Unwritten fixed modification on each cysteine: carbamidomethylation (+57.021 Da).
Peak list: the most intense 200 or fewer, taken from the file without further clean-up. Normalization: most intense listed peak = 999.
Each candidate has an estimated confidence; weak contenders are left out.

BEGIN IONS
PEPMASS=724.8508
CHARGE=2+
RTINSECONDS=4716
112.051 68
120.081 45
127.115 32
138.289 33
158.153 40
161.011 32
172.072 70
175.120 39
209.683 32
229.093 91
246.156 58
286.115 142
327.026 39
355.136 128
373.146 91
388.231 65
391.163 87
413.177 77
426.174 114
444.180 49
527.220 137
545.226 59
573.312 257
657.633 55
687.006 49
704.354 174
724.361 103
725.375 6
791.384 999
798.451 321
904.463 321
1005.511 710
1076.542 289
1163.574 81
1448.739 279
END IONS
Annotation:
175.120,y(1) +R
246.156,y(2) +A
388.231,y(4) +AA
573.312,y(6) +GQ
704.354,y(7) +M
791.384,y(8) +S
904.463,y(9) +L
1005.511,y(10) +T
1076.542,y(11) +A
1163.574,y(12) +S
172.072,b(2) +(+43.01)-AG
229.093,b(3) +G
286.115,b(4) +G
373.146,b(5) +S
444.180,b(6) +A
545.226,b(7) +T
355.136,b(5)-18
426.174,b(6)-18
527.220,b(7)-18
Peptide matches: {"(+43.01)-AGGGSATLSMGQAAAR": "high, 85%"}
Modified residues: carbamylation on the N-terminus
Theoretical neutral mass: 1447.6838 Da
Precursor error: +2.3 ppm
Matched intensity: 75%
Order taken from the database: A1-G2, G11-Q12

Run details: Biological source: Salmonella enterica subsp. enterica serovar Typhimurium str. 14028S. The sample: strain: 14028s (NCTC 12023); genotype: wild type; material: whole cell lysate; treatment: growth temperature 20 °C; medium: LB medium. enzyme=trypsin. Note that the instrument was Q Exactive.